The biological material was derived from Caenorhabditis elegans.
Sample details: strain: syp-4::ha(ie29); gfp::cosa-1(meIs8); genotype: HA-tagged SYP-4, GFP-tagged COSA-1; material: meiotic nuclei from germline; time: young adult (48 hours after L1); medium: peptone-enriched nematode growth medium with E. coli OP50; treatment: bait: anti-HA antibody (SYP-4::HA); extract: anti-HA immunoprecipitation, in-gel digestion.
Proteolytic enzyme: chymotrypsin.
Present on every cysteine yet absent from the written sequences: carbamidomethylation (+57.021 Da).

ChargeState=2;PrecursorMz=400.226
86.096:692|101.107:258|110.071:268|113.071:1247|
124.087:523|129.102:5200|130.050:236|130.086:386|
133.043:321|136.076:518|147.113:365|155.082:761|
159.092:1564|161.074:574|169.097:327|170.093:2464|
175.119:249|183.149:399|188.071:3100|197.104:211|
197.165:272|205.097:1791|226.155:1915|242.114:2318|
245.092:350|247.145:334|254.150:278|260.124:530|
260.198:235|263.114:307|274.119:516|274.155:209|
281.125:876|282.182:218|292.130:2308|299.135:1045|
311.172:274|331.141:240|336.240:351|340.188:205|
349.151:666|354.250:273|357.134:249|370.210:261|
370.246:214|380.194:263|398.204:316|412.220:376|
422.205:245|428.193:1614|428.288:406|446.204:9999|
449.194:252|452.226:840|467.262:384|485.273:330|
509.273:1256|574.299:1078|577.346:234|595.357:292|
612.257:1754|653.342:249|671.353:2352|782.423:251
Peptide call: KPKPGSW
Estimated probability: 99%
Elemental formula: C38H58N10O9; Monoisotopic mass: 798.4388 Da; Intensity explained: 50%; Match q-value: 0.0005; Organism: Caenorhabditis elegans; Residues whose order the peaks leave open: none
Peak annotations: {"y1": 205.097, "y2": 292.130, "y3": 349.151, "y4": 446.204, "y5": 574.299, "y6": 671.353, "b2": 226.155, "b3": 354.250, "b6": 595.357, "y2-H2O": 274.119, "y3-H2O": 331.141, "y4-H2O": 428.193, "y6-H2O": 653.342, "b3-H2O": 336.240, "b6-H2O": 577.346, "a1": 101.107, "int(PG)": 155.082, "int(PGS)": 242.114, "int(KPGS)": 370.210, "int(PKPGS)": 467.262, "imm W": 159.092}